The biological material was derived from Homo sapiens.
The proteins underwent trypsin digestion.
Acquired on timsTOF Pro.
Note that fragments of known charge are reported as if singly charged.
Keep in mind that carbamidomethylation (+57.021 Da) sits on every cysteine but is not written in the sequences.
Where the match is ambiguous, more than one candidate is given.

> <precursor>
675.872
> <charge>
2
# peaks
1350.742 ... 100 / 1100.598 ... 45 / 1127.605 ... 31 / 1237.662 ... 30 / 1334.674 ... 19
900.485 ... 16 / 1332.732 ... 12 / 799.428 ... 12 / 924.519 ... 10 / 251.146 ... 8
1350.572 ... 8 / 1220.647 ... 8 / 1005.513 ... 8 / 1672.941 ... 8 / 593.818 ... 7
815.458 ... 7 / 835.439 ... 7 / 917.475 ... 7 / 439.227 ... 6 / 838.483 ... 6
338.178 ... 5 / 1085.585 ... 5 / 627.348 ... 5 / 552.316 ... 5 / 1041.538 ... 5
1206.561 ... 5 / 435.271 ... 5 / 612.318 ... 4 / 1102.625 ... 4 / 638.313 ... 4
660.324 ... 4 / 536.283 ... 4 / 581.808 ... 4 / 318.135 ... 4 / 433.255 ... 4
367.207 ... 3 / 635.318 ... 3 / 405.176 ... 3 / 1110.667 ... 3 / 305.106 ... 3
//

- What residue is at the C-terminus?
  The residue is lysine (K).

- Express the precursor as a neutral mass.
  Result 1349.729 Da; calc: (m/z − 1.00728) × 2.

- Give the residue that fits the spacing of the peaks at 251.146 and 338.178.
  The difference is 87.032, which corresponds to serine (S), residue mass 87.032.

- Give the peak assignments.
  m/z 799.428: y7
m/z 900.485: y8 +T
m/z 1100.598: y10 +SL
m/z 1237.662: y11 +H
m/z 251.146: b2 +IH
m/z 338.178: b3 +S
m/z 552.316: b5 +LT
m/z 917.475: b8 +HLD
m/z 1220.647: y11-NH3
m/z 433.255: b4-H2O
m/z 1085.585: b10-H2O
m/z 593.818: b11-H2O^2
m/z 1350.742: prec
m/z 439.227: internal-HSLT

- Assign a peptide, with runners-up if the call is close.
  IHSLTHLDSVTK - 0.99